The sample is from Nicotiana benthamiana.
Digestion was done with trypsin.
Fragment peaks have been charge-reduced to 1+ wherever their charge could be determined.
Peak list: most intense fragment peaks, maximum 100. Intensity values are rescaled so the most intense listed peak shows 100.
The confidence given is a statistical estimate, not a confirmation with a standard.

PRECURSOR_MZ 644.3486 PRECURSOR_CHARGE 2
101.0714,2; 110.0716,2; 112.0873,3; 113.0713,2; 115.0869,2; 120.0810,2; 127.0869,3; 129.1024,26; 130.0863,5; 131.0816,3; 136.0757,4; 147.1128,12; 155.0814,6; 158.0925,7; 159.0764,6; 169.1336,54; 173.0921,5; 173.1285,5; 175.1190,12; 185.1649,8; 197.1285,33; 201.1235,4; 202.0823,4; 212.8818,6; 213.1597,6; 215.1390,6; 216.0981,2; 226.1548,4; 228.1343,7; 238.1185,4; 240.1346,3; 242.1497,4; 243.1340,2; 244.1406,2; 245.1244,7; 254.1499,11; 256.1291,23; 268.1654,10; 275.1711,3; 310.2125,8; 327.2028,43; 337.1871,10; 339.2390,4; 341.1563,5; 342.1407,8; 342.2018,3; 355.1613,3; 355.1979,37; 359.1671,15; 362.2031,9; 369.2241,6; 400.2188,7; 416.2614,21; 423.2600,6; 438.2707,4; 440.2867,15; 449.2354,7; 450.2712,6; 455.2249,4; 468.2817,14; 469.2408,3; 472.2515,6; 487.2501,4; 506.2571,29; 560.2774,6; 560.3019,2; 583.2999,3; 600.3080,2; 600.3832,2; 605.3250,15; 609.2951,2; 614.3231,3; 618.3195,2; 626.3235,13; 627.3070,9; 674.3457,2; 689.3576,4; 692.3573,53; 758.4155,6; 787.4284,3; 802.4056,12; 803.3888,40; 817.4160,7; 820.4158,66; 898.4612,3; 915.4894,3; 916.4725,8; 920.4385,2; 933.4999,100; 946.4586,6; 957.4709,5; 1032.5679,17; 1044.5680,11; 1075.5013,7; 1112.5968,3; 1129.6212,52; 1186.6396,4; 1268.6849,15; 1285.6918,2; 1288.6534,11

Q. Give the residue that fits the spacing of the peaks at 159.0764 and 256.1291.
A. Observed 97.0527, residue mass 97.0528, matched to proline (P).

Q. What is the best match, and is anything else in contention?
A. TGPVIQSVGSSQK
Probability correct: 99%

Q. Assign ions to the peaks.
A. 147.1128 y1, 275.1711 y2, 362.2031 y3, 449.2354 y4, 506.2571 y5, 605.3250 y6, 692.3573 y7, 820.4158 y8, 933.4999 y9, 1032.5679 y10, 1129.6212 y11, 1186.6396 y12, 159.0764 b2, 256.1291 b3, 355.1979 b4, 468.2817 b5, 129.1024 y1-H2O, 130.0863 y1-NH3, 674.3457 y7-H2O, 802.4056 y8-H2O, 803.3888 y8-NH3, 915.4894 y9-H2O, 916.4725 y9-NH3, 1112.5968 y11-NH3, 238.1185 b3-H2O, 337.1871 b4-H2O, 450.2712 b5-H2O, 131.0816 a2, 228.1343 a3, 327.2028 a4, 440.2867 a5, 127.0869 int(GP-CO), 155.0814 int(GP), 169.1336 int(PV-CO), 185.1649 int(VI-CO), 197.1285 int(PV), 213.1597 int(VI), 216.0981 int(QS), 242.1497 int(IQ), 254.1499 int(GPV), 310.2125 int(PVI), 438.2707 int(PVIQ), 101.0714 imm(Q)

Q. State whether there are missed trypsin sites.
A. No missed sites.

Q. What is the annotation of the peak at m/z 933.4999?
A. At m/z 933.4999 the ion is y9, which denotes the last 9 residues (IQSVGSSQK), charge 1+.

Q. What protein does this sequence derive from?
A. RNA polymerase II-associated protein 3 isoform X1 (LOC104218495, A0A1U7VQT4, Nicotiana sylvestris), residues 269 to 281; it is shared, with other genes numbering 1.

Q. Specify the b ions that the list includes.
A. b2, b3, b4 and b5.